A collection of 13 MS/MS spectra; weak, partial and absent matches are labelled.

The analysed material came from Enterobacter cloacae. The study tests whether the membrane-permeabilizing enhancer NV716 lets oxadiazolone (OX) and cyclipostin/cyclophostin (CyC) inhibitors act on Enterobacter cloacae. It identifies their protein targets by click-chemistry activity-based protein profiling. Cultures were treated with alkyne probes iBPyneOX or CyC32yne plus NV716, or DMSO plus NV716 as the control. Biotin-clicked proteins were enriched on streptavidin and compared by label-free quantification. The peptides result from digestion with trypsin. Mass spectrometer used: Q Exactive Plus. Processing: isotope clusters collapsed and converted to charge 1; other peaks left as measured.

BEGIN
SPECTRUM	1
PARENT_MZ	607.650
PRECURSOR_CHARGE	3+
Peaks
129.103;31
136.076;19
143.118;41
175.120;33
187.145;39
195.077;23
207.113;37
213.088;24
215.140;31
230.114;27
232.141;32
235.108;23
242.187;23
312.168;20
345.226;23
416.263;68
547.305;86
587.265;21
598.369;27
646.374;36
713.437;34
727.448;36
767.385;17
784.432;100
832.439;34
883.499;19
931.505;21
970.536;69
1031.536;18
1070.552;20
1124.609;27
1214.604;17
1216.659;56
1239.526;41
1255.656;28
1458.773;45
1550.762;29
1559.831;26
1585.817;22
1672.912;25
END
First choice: Q(deam)GVKWQDSKDFKPTR, probability 0.40 or QGVKWQ(deam)DSKDFKPTR, probability 0.15 or LPIYLDYSATTPVDPR, probability 0.05 or QGVKWQDSKDFKPTR isolated at M+1, probability 0.05
Peak identities under the best match:
* 175.120 = y1
* 547.305 = y9^2+
* 587.265 = b10^2+

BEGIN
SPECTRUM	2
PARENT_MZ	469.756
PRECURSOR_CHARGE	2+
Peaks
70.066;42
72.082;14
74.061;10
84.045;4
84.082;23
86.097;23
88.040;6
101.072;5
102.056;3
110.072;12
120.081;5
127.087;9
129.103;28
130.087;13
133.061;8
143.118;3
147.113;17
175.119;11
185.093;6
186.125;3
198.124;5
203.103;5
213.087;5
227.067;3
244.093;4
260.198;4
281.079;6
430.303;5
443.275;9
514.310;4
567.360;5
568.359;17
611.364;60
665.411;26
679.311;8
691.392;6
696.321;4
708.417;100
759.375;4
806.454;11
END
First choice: ETPPAPK(carb)R, probability 0.90 or DQQHGLLK, probability 0.10
Bond coverage: 5 of 7 | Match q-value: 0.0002
Peak identities under the best match:
* 70.066 = immonium P
* 74.061 = immonium T
* 84.045 = immonium E-H2O
* 102.056 = a1
* 175.119 = y1
* 203.103 = a2
* 213.087 = b2-H2O
* 443.275 = y3
* 514.310 = y4
* 611.364 = y5
* 691.392 = y6-NH3
* 708.417 = y6

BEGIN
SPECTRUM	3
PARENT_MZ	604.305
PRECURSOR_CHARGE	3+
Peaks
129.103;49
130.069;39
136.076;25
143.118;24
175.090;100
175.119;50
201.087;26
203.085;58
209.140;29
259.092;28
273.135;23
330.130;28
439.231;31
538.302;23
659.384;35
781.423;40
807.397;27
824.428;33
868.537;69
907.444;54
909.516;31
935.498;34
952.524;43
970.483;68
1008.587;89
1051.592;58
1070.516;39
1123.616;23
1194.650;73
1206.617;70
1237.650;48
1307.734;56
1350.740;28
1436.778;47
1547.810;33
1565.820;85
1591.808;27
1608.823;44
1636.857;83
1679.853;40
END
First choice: unidentified

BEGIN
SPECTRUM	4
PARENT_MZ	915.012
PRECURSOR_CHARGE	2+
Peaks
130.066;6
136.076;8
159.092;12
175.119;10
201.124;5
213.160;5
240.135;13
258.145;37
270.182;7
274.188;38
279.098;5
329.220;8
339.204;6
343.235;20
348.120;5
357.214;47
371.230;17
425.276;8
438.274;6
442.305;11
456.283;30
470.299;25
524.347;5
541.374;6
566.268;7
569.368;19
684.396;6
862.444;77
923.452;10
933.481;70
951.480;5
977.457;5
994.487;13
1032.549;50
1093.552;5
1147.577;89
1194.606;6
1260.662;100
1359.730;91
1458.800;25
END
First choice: ISGLVVIDVAPVNYDVR, probability 0.90
Bond coverage: 11 of 16
Peak identities:
* 136.076 = immonium Y
* 175.119 = y1
* 201.124 = b2
* 213.160 = LV internal
* 240.135 = b3-H2O
* 258.145 = b3
* 270.182 = GLV internal
* 274.188 = y2
* 279.098 = YD internal
* 343.235 = a4
* 357.214 = SGLV internal
* 371.230 = b4
* 442.305 = a5
* 470.299 = b5
* 541.374 = a6
* 569.368 = b6
* 862.444 = y7
* 933.481 = y8
* 1032.549 = y9
* 1147.577 = y10
* 1260.662 = y11
* 1359.730 = y12
* 1458.800 = y13

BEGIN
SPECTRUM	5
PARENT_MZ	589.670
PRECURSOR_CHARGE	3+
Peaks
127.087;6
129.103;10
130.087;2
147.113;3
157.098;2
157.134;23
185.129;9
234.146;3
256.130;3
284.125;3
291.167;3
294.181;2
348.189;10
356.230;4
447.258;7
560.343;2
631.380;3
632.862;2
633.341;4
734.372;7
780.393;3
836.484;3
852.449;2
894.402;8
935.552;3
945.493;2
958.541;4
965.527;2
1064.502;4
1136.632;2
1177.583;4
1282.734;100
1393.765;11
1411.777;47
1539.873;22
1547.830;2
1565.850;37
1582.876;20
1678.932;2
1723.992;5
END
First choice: ALK(carb)EPARPMVAIVGGSK, probability 0.90
Bond coverage: 11 of 16 | Protein match: Phosphoglycerate kinase (pgk, A0A6S5JWX2) | Taxon: Enterobacter cloacae
Peak identities:
* 129.103 = y1-H2O
* 130.087 = y1-NH3
* 147.113 = y1
* 157.098 = VG internal
* 157.134 = a2
* 185.129 = b2
* 234.146 = y2
* 291.167 = y3
* 348.189 = y4
* 356.230 = b3
* 447.258 = y5
* 560.343 = y6
* 631.380 = y7
* 632.862 = y13-H2O^2+
* 958.541 = y10
* 1136.632 = b10
* 1282.734 = y13
* 1393.765 = y14-H2O
* 1411.777 = y14
* 1565.850 = y15-NH3
* 1582.876 = y15
* 1678.932 = y16-NH3

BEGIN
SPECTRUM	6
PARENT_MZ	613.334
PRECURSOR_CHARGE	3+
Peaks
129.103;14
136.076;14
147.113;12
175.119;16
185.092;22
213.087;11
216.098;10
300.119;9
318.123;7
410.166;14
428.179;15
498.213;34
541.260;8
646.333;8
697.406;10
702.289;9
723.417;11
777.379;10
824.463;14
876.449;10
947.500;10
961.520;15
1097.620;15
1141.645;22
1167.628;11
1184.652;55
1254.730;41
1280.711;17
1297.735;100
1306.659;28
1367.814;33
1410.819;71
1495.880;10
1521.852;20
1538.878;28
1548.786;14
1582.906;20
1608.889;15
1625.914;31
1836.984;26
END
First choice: DPSQIISGNEK(carb)VVRPR, probability 0.30
Peak identities:
* 175.119 = y1
* 185.092 = a2
* 213.087 = b2
* 216.098 = SQ internal
* 300.119 = b3
* 410.166 = b4-H2O
* 428.179 = b4
* 541.260 = b5
* 697.406 = y12-NH3^2+
* 1097.620 = y9
* 1167.628 = y10-NH3
* 1184.652 = y10
* 1280.711 = y11-NH3
* 1297.735 = y11
* 1410.819 = y12
* 1521.852 = y13-NH3
* 1538.878 = y13
* 1608.889 = y14-NH3
* 1625.914 = y14

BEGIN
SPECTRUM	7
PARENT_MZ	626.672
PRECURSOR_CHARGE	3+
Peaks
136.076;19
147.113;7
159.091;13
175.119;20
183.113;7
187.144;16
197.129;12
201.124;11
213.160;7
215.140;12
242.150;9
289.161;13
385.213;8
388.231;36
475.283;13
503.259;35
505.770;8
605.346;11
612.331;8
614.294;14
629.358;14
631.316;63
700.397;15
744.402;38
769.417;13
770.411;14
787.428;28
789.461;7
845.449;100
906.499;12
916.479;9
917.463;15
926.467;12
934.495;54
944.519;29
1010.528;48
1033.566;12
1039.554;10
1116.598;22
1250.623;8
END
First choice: RIMGK(carb)ASFVTLQDVGGR, probability 0.90
Bond coverage: 11 of 16 | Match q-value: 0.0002
Peak identities:
* 175.119 = y1
* 183.113 = VT-H2O internal
* 187.144 = TL-CO internal
* 197.129 = TL-H2O internal
* 201.124 = VT internal
* 215.140 = TL internal
* 242.150 = LQ internal
* 289.161 = y3
* 385.213 = b7-H2O^2+
* 388.231 = y4
* 503.259 = y5
* 612.331 = b5-NH3
* 614.294 = y6-NH3
* 629.358 = b5
* 631.316 = y6
* 700.397 = b6
* 744.402 = y7
* 769.417 = b7-H2O
* 787.428 = b7
* 845.449 = y8
* 906.499 = a8
* 916.479 = b8-H2O
* 917.463 = b8-NH3
* 934.495 = b8
* 944.519 = y9
* 1033.566 = b9
* 1116.598 = b10-H2O

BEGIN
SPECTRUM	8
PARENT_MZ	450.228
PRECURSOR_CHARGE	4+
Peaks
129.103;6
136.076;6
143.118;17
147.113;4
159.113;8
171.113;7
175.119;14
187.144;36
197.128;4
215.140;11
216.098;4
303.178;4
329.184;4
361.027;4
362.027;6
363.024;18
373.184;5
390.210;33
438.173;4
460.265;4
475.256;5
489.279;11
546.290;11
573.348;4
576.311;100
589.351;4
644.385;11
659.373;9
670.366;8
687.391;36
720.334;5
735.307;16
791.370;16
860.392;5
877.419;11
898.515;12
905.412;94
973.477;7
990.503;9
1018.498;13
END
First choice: AVVMDH(cam)DANIVSVSQR, probability 0.15 or (cam)-AVVMDHDANIVSVSQR, probability 0.10 or AVVM(cam)DHDANIVSVSQR, probability 0.05
Peak identities under the best match:
* 143.118 = a2
* 171.113 = b2
* 175.119 = y1
* 303.178 = y2
* 373.184 = y3-NH3
* 390.210 = y3
* 489.279 = y4
* 576.311 = y5

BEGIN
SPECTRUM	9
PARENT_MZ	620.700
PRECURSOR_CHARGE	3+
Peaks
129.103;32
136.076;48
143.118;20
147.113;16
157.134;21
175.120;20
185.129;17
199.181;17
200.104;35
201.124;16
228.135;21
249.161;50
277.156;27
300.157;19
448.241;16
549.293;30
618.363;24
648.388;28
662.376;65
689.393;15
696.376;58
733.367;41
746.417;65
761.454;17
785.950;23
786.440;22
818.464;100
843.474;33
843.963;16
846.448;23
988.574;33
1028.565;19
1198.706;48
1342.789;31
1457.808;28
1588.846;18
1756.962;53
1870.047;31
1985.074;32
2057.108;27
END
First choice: LYLTK(carb)PLGIGVLTTAEK, probability 0.90
Bond coverage: 9 of 16 | Protein match: Selenide, water dikinase (selD, A0A7H8UHW2) | Taxon: Enterobacter cloacae
Peak identities:
* 129.103 = y1-H2O
* 136.076 = immonium Y
* 147.113 = y1
* 228.135 = GIG internal
* 249.161 = a2
* 277.156 = b2
* 448.241 = y4
* 549.293 = y5
* 662.376 = b5
* 761.454 = y7
* 818.464 = y8
* 988.574 = y10
* 1198.706 = b11

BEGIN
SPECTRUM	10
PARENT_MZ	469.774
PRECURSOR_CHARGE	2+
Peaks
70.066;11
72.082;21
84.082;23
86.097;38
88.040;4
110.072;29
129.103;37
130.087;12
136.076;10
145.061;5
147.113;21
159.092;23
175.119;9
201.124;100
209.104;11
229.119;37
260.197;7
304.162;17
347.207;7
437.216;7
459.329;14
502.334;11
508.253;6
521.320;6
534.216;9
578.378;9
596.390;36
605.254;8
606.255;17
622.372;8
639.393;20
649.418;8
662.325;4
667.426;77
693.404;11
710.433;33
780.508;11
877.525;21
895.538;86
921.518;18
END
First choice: DIAHAK(carb)LK, probability 0.85
Bond coverage: 6 of 7
Peak identities:
* 84.082 = immonium K-NH3
* 86.097 = immonium L/I
* 88.040 = a1
* 110.072 = immonium H
* 129.103 = y1-H2O
* 130.087 = y1-NH3
* 147.113 = y1
* 201.124 = a2
* 209.104 = AH internal
* 229.119 = b2
* 260.197 = y2
* 347.207 = y6-NH3^2+
* 437.216 = b4
* 502.334 = y4
* 508.253 = b5
* 622.372 = y5-NH3
* 639.393 = y5
* 662.325 = b6-NH3
* 693.404 = y6-NH3
* 710.433 = y6

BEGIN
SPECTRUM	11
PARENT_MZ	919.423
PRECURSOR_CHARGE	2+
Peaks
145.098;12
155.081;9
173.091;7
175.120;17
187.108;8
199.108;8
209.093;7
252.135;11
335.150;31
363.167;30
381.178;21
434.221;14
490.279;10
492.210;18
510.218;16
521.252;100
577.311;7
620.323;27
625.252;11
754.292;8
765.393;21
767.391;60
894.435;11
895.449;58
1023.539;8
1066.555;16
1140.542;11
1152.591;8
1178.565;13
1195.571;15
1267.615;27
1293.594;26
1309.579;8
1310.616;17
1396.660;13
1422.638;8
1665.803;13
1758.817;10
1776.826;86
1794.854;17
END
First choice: no peptide assigned

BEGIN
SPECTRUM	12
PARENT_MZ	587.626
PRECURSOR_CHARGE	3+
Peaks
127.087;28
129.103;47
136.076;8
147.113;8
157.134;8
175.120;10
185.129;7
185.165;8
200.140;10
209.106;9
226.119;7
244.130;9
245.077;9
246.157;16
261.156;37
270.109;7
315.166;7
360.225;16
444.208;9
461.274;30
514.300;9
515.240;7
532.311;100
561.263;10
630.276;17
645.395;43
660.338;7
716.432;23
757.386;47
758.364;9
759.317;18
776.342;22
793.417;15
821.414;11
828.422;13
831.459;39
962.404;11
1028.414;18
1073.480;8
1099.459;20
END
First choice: AKDEADEK(carb)DAIATVNK, probability 0.90
Bond coverage: 13 of 15 | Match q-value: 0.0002 | Protein match: 30S ribosomal protein S1 (rpsA, A0A144M1H7) | Taxon: Enterobacter cloacae
Peak identities:
* 129.103 = y1-H2O
* 147.113 = y1
* 157.134 = AI-CO internal
* 185.129 = AI internal
* 200.140 = b2
* 244.130 = y2-NH3
* 245.077 = DE internal
* 261.156 = y2
* 315.166 = b3
* 360.225 = y3
* 444.208 = b4
* 461.274 = y4
* 514.300 = y5-H2O
* 532.311 = y5
* 630.276 = b6
* 645.395 = y6
* 716.432 = y7
* 759.317 = b7
* 831.459 = y8
* 1028.414 = b9-NH3
* 1099.459 = b10-NH3

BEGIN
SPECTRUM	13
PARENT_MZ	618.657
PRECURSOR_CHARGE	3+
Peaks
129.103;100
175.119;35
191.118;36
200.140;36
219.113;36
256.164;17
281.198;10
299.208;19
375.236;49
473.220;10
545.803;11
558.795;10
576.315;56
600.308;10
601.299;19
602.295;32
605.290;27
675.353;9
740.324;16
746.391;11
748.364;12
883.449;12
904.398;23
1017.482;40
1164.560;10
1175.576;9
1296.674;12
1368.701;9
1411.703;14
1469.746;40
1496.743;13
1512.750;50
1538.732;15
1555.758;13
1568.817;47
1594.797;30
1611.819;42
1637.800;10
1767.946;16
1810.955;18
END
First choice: TLGSLIQVSHEDEAALK(carb), probability 0.35 or YLM(ox)AGAFLPRC(cam)AGRVR, probability 0.15
Peak identities under the best match:
* 748.364 = y13^2+